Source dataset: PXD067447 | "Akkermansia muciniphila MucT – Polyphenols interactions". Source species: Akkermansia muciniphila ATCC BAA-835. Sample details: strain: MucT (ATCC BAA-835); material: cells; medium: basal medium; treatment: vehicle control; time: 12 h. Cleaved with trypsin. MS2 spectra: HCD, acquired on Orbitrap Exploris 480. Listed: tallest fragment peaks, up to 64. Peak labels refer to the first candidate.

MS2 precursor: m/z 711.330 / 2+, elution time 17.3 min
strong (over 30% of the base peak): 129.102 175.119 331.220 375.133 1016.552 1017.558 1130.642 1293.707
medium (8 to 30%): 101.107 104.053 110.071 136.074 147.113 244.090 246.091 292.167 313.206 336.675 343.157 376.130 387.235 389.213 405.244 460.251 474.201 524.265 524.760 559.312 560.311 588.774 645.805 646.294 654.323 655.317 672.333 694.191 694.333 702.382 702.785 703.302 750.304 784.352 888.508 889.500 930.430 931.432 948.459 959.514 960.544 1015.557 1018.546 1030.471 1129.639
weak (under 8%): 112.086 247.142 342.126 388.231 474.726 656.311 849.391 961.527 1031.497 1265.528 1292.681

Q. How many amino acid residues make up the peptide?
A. Length: 11 residues.

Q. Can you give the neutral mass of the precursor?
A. 1420.645 Da, calculated as (m/z − 1.00728) × 2.

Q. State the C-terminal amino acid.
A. Arginine, i.e. R.

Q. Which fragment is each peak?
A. 175.12 is y1, 331.22 is y2, 336.68 is y5(2+), 948.46 is y7, 474.73 is y7(2+), 524.27 is y8(2+), 645.81 is y10(2+), 246.09 is b2, 375.13 is b3, 474.20 is b4, 655.32 is y5-NH3, 784.35 is y6-NH3, 931.43 is y7-NH3, 104.05 is immonium M, 112.09 is immonium R-NH3

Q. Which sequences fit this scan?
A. MNEVFEPEDRR
How sure: 99%

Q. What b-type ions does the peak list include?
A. b2, b3 and b4.